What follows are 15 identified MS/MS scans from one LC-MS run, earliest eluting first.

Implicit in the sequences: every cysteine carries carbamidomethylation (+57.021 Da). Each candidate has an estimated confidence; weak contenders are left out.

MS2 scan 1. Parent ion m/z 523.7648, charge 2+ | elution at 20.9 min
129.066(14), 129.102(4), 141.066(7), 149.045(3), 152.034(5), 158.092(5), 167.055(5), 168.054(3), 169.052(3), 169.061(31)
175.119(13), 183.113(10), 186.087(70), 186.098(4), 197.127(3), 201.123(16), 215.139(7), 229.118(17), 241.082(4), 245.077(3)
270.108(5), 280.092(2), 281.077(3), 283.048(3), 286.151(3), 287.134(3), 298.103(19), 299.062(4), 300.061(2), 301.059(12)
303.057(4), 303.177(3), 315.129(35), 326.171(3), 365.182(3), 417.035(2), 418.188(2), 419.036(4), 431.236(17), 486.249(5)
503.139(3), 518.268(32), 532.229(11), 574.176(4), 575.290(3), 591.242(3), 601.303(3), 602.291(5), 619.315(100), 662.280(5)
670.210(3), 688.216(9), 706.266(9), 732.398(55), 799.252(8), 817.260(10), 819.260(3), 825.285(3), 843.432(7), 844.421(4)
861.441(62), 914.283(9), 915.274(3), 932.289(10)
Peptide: GQEITSGAQR, probability 99%
Share of listed intensity explained: 69%
Source protein: aspartate--tRNA ligase (EHI_175050, C4LZN0)
Residues the ladder does not order: G1-Q2, G7-A8
What each peak is:
129.066,int. GA
158.092,a2
169.061,b2-NH3
175.119,y1
186.087,b2
197.127,int. IT-H2O
215.139,int. IT
286.151,y2-NH3
287.134,a3
298.103,b3-NH3
303.177,y2
315.129,b3
431.236,y4
486.249,y9-H2O++
518.268,y5
601.303,y6-H2O
602.291,y6-NH3
619.315,y6
732.398,y7
843.432,y8-H2O
844.421,y8-NH3
861.441,y8

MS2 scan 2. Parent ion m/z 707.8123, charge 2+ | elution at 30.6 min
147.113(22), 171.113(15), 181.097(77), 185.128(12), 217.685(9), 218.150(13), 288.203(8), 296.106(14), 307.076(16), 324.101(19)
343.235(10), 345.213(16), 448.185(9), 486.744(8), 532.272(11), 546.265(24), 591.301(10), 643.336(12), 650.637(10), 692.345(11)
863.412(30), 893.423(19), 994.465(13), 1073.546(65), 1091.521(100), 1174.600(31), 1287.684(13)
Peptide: YCPTSNTEDTVK, probability 99%
Share of listed intensity explained: 39%
Source protein: Tyrosine kinase, putative (EHI_068160, C4LU09)
Residues the ladder does not order: Y1-C2, S5-N6, E8-V11
What each peak is:
147.113,y1
296.106,a2
324.101,b2
546.265,y10++
591.301,y5
692.345,y6
893.423,y8
994.465,y9
1091.521,y10
Likely interfering peptide: KITPITTEQGEAK (2+, m/z 708.39): y2 218.150, b3 343.235, y5 532.272, y8 863.412, y10 1073.546, y11 1174.600, y12 1287.684

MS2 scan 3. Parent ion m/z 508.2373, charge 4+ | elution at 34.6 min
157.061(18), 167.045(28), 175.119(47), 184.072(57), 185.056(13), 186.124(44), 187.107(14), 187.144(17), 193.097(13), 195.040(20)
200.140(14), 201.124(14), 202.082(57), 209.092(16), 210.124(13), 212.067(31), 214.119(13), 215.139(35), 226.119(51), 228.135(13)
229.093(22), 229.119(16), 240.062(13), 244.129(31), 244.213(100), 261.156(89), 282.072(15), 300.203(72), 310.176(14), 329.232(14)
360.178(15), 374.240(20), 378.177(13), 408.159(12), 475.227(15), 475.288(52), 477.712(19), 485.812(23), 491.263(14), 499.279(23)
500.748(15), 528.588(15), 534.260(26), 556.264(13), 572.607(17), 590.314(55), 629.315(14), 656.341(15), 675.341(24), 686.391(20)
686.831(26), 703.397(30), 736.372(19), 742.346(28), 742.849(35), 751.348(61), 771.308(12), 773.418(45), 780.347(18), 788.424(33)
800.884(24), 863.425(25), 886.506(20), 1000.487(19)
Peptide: NNSNVEDKEHCIDTLNK, probability 99%
Share of listed intensity explained: 36%
Residues the ladder does not order: S3-N4, K8-E9, N16-K17
What each peak is:
212.067,b2-NH3
229.093,b2
244.129,y2-NH3
261.156,y2
374.240,y3
475.288,y4
500.748,y8++
534.260,y13+++
556.264,y9-H2O++
590.314,y5
629.315,y10++
686.831,y11++
703.397,y6
742.346,y12-H2O++
742.849,y12-H2O++ iso1
751.348,y12++
800.884,y13++
863.425,y7
1000.487,y8

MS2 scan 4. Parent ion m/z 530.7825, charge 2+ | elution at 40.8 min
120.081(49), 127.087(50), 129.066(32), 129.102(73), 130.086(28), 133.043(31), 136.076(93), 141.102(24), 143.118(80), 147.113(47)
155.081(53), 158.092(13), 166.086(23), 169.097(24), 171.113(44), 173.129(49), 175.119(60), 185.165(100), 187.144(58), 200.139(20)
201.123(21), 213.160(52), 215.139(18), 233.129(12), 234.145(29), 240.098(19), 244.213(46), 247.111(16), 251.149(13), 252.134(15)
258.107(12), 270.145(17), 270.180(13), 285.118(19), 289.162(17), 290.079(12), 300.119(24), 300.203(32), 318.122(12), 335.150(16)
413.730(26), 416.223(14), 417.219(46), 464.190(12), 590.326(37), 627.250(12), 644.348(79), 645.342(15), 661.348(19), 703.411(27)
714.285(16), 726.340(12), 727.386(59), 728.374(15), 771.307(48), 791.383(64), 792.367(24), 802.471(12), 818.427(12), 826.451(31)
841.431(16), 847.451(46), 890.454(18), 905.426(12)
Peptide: GLVM[Oxidation]NLQNR, probability 99%
Share of listed intensity explained: 26%
Residues the ladder does not order: G1-L2, N5-L6
What each peak is:
143.118,a2
158.092,y1-NH3
171.113,b2
175.119,y1
270.180,b3
289.162,y2
417.219,b4
644.348,b6
727.386,y6-CH4SO
791.383,y6
826.451,y7-CH4SO
890.454,y7

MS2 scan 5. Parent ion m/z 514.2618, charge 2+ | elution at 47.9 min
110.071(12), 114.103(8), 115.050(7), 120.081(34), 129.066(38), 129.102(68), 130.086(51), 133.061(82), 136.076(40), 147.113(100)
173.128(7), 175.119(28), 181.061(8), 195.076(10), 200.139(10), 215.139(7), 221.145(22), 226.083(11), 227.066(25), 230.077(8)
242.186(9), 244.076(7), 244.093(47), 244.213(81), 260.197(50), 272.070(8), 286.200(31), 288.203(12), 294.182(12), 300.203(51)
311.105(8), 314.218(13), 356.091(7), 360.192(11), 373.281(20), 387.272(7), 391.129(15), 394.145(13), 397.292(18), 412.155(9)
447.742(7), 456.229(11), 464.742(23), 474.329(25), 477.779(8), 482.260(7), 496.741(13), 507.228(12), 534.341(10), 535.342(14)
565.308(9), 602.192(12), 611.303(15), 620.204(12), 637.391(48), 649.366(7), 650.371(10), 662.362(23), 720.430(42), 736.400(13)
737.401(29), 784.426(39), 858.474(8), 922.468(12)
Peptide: DQM[Oxidation]YTILK, probability 99%
Share of listed intensity explained: 44%
Source protein: RNA helicase (EHI_093900, C4LYI1)
Residues the ladder does not order: D1-Q2
What each peak is:
129.102,y1-H2O
130.086,y1-NH3
136.076,imm Y
147.113,y1
226.083,b2-H2O
227.066,b2-NH3
242.186,y2-H2O
244.093,b2
260.197,y2
373.281,y3
391.129,b3
394.145,int. M[Oxidation]YT-H2O
412.155,int. M[Oxidation]YT
447.742,y7-H2O++
474.329,y4
482.260,precursor-CH4SO++
637.391,y5
720.430,y6-CH4SO
784.426,y6
Likely interfering peptide: ECSDFVIR (2+, m/z 513.24): y1 175.119, y2 288.203, y3 387.272, y4 534.341, y5 649.366, y6 736.400

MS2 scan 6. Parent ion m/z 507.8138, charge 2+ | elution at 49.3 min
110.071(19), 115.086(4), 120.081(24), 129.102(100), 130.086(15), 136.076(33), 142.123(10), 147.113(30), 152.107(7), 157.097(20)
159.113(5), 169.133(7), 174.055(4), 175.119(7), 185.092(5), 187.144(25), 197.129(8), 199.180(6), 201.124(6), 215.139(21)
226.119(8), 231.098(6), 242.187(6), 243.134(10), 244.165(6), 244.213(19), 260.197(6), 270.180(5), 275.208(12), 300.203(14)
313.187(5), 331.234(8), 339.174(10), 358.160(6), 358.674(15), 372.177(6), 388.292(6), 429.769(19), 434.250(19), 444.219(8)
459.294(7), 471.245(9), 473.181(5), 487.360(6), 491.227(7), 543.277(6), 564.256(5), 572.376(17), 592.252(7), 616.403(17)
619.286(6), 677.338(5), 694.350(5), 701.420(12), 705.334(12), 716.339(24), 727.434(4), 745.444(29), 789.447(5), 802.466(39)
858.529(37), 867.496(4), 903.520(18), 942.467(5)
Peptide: GVLEEVIKK, probability 99%
Share of listed intensity explained: 39%
Source protein: Uncharacterized protein (EHI_155250, C4LW78)
Residues the ladder does not order: G1-V2
What each peak is:
129.102,a2
130.086,y1-NH3
147.113,y1
157.097,b2
242.187,a3
270.180,b3
275.208,y2
358.160,int. EEV
372.177,int. LEE
388.292,y3
429.769,y7++
471.245,int. VLEE
487.360,y4
616.403,y5
727.434,y6-H2O
745.444,y6
858.529,y7
Likely interfering peptide: LTTEIQALK (2+, m/z 508.80): b2 215.139, y2 260.197, y3 331.234, y4 459.294, y5 572.376, y6 701.420, y7 802.466, y8 903.520

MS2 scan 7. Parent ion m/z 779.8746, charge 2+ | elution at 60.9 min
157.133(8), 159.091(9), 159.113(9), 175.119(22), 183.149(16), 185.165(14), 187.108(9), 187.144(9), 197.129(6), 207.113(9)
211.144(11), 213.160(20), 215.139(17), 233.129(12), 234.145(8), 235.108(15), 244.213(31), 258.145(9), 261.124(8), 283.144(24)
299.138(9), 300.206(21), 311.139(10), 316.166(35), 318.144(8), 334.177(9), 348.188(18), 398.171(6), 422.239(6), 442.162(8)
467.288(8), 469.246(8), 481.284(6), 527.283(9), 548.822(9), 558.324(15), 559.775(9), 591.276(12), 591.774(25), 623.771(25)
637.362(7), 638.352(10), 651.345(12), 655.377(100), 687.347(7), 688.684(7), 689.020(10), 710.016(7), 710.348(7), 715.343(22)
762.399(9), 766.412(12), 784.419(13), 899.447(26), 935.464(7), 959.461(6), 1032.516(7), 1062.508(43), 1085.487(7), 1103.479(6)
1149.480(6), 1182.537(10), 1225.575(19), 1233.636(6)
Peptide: VSFYYDEPPINSK, probability 99%
Share of listed intensity explained: 40%
Source protein: Uncharacterized protein (EHI_164800, C4M1X3)
Residues the ladder does not order: V1-S2, P9-I10, S12-K13
What each peak is:
159.113,a2
187.108,b2
234.145,y2
316.166,b3-H2O
334.177,b3
348.188,y3
398.171,int. SFY
422.239,int. PPIN
442.162,int. YYD
558.324,y5
637.362,y6-H2O
638.352,y6-NH3
655.377,y6
766.412,y7-H2O
784.419,y7
899.447,y8
1062.508,y9
1225.575,y10

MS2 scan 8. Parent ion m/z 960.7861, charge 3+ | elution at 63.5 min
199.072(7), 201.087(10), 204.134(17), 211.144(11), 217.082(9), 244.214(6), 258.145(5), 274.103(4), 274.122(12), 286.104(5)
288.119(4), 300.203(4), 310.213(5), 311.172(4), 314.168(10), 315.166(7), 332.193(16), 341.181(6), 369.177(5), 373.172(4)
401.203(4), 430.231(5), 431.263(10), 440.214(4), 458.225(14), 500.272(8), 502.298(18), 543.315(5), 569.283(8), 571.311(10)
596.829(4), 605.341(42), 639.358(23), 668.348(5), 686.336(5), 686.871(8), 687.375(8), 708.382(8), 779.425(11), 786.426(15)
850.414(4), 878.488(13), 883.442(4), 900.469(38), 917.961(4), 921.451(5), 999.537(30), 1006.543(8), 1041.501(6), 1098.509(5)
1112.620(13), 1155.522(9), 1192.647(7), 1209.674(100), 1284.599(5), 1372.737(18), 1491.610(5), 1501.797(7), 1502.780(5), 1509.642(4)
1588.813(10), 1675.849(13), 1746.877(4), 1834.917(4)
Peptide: LAESGIDNSCSASSEYPIVNFHAVQGK, probability 99%
Share of listed intensity explained: 80%
Source protein: Uncharacterized protein (EHI_059830, C4M342)
Residues the ladder does not order: L1-E3, N8-S11, S14-E15, G26-K27
What each peak is:
199.072,int. ES-H2O
201.087,int. AE
204.134,y2
211.144,int. PI
217.082,int. ES
258.145,int. SGI
274.103,int. ESG
288.119,int. AES
310.213,int. PIV
314.168,b3
315.166,y3-NH3
332.193,y3
373.172,int. SGID
401.203,b4
430.231,a5
431.263,y4
440.214,b5-H2O
458.225,b5
500.272,y9++
502.298,y5
543.315,a6
571.311,b6
596.829,y11-NH3++
605.341,y11++
639.358,y6
686.336,b7
686.871,y12++
687.375,y12++ iso1
708.382,int. PIVNFH
786.426,y7
883.442,y8-NH3
900.469,y8
999.537,y9
1112.620,y10
1155.522,y21++
1192.647,y11-NH3
1209.674,y11
1372.737,y12
1588.813,y14
1675.849,y15
1746.877,y16

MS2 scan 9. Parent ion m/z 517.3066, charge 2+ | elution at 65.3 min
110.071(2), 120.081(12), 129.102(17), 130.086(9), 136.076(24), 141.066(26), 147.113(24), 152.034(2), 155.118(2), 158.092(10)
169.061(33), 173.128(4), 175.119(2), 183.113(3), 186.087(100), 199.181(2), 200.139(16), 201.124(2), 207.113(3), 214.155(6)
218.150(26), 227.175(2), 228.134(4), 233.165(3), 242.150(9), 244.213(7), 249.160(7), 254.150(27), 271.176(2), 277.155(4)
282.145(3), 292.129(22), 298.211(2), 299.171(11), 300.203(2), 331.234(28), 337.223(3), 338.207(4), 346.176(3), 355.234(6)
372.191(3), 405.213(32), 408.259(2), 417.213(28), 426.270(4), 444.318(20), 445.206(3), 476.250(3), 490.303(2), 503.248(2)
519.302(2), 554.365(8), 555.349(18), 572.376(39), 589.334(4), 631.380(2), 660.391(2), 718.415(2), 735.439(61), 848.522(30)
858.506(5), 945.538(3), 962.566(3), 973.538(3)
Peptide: ANLYQILAK, probability 99%
Share of listed intensity explained: 77%
Source protein: Ral GTPase-activating protein subunit alpha/beta N-terminal domain-containing protein (EHI_140360, C4M484)
Residues the ladder does not order: none
What each peak is:
129.102,y1-H2O
130.086,y1-NH3
136.076,imm Y
147.113,y1
158.092,a2
169.061,b2-NH3
186.087,b2
199.181,int. IL-CO
200.139,y2-H2O
201.124,y2-NH3
214.155,int. QI-CO
218.150,y2
227.175,int. IL
228.134,int. NL
242.150,int. QI
249.160,int. LY-CO
271.176,a3
277.155,int. LY
282.145,b3-NH3
292.129,int. YQ
298.211,int. ILA
299.171,b3
331.234,y3
355.234,int. QIL
405.213,int. LYQ
426.270,int. QILA
444.318,y4
445.206,b4-NH3
555.349,y5-NH3
572.376,y5
718.415,y6-NH3
735.439,y6
848.522,y7
945.538,y8-NH3
962.566,y8

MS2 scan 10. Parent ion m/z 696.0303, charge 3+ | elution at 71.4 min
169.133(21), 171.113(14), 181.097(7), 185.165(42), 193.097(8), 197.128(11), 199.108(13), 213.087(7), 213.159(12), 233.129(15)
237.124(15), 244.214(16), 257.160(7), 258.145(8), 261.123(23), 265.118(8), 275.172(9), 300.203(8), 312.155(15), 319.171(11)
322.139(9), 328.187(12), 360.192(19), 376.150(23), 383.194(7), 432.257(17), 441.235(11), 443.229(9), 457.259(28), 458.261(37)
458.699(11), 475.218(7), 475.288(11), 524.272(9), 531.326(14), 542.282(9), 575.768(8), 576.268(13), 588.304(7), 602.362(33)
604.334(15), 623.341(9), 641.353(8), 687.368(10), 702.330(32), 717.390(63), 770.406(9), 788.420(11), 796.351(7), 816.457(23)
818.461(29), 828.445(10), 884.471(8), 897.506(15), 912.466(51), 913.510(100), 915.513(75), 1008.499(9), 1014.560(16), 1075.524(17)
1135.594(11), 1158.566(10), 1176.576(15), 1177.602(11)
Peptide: LVDPYVTYGYPTLETVQK, probability 99%
Share of listed intensity explained: 38%
Residues the ladder does not order: L1-V2, P4-Y5, T12-L13, T15-V16, Q17-K18
What each peak is:
185.165,a2
213.159,b2
257.160,y2-H2O
258.145,y2-NH3
275.172,y2
312.155,int. VDP
322.139,int. TYG
328.187,b3
360.192,int. PYV
376.150,int. DPY
441.235,int. PTLE
458.261,y8++
475.218,int. VDPY
475.288,y4
542.282,int. PTLET
588.304,b5
604.334,y5
641.353,int. PTLETV
687.368,b6
770.406,b7-H2O
788.420,b7
818.461,y7
897.506,y8-H2O
915.513,y8
1008.499,b9
1135.594,y10

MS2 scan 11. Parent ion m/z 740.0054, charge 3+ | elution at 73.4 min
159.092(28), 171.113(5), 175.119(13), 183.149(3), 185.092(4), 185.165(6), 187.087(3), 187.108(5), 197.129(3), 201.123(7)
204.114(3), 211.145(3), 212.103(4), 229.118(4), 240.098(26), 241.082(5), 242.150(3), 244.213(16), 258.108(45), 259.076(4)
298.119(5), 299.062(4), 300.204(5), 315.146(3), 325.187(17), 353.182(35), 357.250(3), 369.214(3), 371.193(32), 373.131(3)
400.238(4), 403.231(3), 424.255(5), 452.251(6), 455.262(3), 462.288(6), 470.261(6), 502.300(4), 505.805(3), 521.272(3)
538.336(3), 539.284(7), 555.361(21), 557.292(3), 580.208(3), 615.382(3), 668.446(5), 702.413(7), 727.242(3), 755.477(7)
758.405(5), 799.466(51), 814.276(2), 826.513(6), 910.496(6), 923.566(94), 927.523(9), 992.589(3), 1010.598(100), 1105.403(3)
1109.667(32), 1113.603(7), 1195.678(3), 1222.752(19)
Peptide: EM[Oxidation]YTGM[Oxidation]SCLWQPSLVIDR, probability 90%
Share of listed intensity explained: 20%
Residues the ladder does not order: E1-L9, I16-D17
What each peak is:
159.092,imm W
175.119,y1
259.076,b2-H2O
400.238,y7++
403.231,y3
455.262,y8-H2O++
502.300,y4
580.208,b5-H2O
615.382,y5
702.413,y6
727.242,b6-H2O
799.466,y7
814.276,b7-H2O
910.496,y8-NH3
927.523,y8
1105.403,b9
1113.603,y9
Likely interfering peptide: EQLVSPASLPGLIR (2+, m/z 740.43): b2 258.108, b3 371.193, b4 470.261, y5 555.361, b5 557.292, y6 668.446, y7 755.477, y8 826.513, y9 923.566, y10 1010.598, y11 1109.667, y12 1222.752

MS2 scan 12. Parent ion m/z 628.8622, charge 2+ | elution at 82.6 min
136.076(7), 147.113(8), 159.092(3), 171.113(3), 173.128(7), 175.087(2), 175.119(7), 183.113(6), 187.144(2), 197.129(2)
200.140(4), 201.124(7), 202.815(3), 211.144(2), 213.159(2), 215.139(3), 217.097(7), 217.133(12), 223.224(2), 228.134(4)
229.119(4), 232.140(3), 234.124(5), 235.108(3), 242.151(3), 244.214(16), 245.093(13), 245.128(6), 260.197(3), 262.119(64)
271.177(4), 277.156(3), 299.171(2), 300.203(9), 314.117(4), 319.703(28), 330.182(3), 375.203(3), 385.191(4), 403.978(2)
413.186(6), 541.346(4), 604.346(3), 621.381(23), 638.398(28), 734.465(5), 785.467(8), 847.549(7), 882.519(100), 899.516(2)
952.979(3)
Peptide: FNIPFPPIVGR, probability 99%
Share of listed intensity explained: 64%
Source protein: Arrestin C-terminal-like domain-containing protein (EHI_167660, C4M7Z8)
Residues the ladder does not order: F1-N2, P7-V9
What each peak is:
175.119,y1
200.140,int. NI-CO
211.144,int. IP
213.159,int. IV
217.133,int. PF-CO
228.134,int. NI
232.140,y2
234.124,a2
245.093,b2-NH3
245.128,int. PF
262.119,b2
271.177,y5++
319.703,y6++
375.203,b3
541.346,y5
638.398,y6
785.467,y7
882.519,y8

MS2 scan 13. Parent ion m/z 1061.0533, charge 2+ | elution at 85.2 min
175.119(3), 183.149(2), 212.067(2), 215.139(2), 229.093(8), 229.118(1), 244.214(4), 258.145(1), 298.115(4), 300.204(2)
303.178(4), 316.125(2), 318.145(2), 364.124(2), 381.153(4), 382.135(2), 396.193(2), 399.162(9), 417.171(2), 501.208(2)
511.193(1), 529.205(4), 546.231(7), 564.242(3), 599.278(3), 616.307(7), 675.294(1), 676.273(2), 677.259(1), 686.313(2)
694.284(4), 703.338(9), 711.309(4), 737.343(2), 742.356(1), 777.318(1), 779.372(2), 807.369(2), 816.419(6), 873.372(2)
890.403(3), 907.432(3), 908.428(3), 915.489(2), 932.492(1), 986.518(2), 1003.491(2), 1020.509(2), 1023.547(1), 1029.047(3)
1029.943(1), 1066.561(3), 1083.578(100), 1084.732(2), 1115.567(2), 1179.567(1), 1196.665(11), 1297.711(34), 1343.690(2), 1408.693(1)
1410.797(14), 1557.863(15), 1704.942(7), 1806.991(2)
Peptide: NNSTFFITIPAVLSPSEQR, probability 99%
Share of listed intensity explained: 82%
Source protein: MHD domain-containing protein (EHI_189900, C4M721)
Residues the ladder does not order: P15-E17
What each peak is:
175.119,y1
212.067,b2-NH3
215.139,int. IT
229.093,b2
298.115,b3-H2O
303.178,y2
316.125,b3
396.193,int. TFF
399.162,b4-H2O
417.171,b4
546.231,b5-H2O
564.242,b5
599.278,y5-NH3
616.307,y5
686.313,y6-NH3
694.284,b6-NH3
703.338,y6
711.309,b6
807.369,b7-NH3
816.419,y7
907.432,b8-H2O
908.428,b8-H2O iso1
915.489,y8
986.518,y9
1020.509,b9-H2O
1066.561,y10-NH3
1083.578,y10
1196.665,y11
1297.711,y12
1410.797,y13
1557.863,y14
1704.942,y15

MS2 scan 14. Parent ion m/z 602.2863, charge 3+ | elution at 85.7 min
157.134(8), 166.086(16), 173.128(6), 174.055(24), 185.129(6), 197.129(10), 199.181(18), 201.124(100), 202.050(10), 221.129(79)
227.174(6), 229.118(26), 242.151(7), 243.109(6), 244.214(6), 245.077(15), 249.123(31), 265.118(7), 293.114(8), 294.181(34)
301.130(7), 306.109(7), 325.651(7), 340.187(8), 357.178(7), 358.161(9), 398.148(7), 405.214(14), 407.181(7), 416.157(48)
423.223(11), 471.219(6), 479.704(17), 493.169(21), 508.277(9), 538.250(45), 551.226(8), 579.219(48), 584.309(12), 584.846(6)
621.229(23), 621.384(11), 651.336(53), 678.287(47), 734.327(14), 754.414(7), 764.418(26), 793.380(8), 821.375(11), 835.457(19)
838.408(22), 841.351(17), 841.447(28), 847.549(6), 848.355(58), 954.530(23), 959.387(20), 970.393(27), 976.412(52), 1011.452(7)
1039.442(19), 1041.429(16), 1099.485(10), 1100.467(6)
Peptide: DYHYVYEALIDEFK, probability 99%
Share of listed intensity explained: 34%
Source protein: Sulfotransferase (EHI_181190, C4M5Z1)
Residues the ladder does not order: D1-H3, F13-K14
What each peak is:
294.181,y2
358.161,int. IDE
398.148,b3-H2O
405.214,y3-H2O
416.157,b3
423.223,y3
538.250,y4
551.226,a4
579.219,b4
651.336,y5
678.287,b5
764.418,y6
835.457,y7
841.351,b6
970.393,b7
1041.429,b8
Likely interfering peptide: TFLSFVDFVK (2+, m/z 601.83): b2 249.123, y4 508.277, y6 754.414, y7 841.447, y8 954.530

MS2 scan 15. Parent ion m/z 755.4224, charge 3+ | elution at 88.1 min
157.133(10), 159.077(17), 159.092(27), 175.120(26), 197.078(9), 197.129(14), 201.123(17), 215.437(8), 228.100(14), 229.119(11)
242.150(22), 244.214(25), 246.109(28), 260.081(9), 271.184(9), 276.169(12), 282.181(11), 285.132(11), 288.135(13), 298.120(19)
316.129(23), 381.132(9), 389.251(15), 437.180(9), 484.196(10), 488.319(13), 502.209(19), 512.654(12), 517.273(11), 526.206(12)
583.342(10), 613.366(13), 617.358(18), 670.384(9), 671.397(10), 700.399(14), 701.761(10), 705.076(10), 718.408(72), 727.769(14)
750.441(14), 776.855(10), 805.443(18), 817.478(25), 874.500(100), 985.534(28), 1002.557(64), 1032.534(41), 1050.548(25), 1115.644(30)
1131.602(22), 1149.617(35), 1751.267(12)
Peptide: KVDTFTLSGTVIQGVTEVLTR, probability 99%
Share of listed intensity explained: 64%
Source protein: Signal recognition particle receptor alpha subunit, putative (EHI_200840, C4M3Y9)
Residues the ladder does not order: K1-L7, S8-T10
What each peak is:
159.077,int. GT
175.120,y1
201.123,int. LS
228.100,int. SGT-H2O
229.119,int. EV
242.150,int. IQ
246.109,int. SGT
276.169,y2
389.251,y3
488.319,y4
617.358,y5
700.399,y6-H2O
718.408,y6
805.443,b7
817.478,y7
874.500,y8
985.534,y9-NH3
1002.557,y9
1032.534,b10-H2O
1050.548,b10
1115.644,y10
1131.602,b11-H2O
1149.617,b11

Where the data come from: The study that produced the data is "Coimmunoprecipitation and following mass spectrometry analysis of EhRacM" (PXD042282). Biological source: Entamoeba histolytica HM-1:IMSS. Experimental condition: strain: HM-1:IMSS; material: trophozoites; genotype: HA-EhRacM overexpression; treatment: DSP crosslinking; medium: BIS medium; extract: anti-HA co-immunoprecipitation eluate. Proteolytic enzyme: trypsin. Note that the instrument was Orbitrap Fusion Lumos.